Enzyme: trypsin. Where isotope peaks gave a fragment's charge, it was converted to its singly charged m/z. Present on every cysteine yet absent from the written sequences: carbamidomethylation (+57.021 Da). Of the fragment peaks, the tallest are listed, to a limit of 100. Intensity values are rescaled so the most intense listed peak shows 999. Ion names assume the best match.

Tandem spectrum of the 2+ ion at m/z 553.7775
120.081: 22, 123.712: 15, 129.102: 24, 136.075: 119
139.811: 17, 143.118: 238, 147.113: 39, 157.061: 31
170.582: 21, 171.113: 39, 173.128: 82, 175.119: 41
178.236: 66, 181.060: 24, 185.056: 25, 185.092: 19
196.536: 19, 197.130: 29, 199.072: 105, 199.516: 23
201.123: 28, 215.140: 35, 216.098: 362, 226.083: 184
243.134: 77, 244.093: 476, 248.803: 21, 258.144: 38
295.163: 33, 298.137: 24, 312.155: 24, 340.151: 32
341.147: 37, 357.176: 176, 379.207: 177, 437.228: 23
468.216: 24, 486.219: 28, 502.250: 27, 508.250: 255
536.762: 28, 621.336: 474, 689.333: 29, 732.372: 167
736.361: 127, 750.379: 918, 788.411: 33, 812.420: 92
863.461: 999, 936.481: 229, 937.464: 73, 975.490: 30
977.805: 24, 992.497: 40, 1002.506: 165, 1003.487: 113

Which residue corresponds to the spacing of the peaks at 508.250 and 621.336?
Gap of 113.086 observed, consistent with residue mass 113.084 for leucine or isoleucine (L/I).

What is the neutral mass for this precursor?
First m/z − 1.00728, then × 2: 1105.540 Da.

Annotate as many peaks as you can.
y1 (175.119) | y3 (379.207) | y4 (508.250) | y5 (621.336) | y6 (750.379) | y7 (863.461) | y8 (992.497) | b2 (244.093) | b3 (357.176) | b4 (486.219) | y6-H2O (732.372) | b2-H2O (226.083) | b3-NH3 (340.151) | a2 (216.098) | int. EI-CO (215.140) | int. EI (243.134) | immonium F (120.081)

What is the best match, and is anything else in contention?
NEIELEGFR
Confidence in the match: firm
Also possible: nothing close

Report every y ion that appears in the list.
y1, y3, y4, y5, y6, y7 and y8.